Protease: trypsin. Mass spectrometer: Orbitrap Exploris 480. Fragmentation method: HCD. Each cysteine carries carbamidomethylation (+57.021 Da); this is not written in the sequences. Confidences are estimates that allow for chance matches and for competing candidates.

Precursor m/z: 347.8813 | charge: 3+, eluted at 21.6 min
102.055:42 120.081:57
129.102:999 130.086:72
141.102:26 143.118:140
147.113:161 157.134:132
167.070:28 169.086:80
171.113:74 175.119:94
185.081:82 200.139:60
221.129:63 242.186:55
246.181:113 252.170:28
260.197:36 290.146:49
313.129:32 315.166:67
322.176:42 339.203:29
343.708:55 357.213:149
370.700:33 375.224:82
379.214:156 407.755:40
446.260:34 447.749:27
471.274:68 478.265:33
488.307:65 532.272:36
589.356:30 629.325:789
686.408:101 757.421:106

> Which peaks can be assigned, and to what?
- y1, 147.113
- y2, 246.181
- y3, 375.224
- y4, 488.307
- y5, 589.356
- y6, 686.408
- y6++, 343.708
- y7++, 407.755
- y1-H2O, 129.102
- y1-NH3, 130.086
- y3-H2O, 357.213
- b3-NH3, 339.203
- a2, 200.139
- immonium E, 102.055

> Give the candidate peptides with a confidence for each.
NIKPTLEVK (prob. 99%)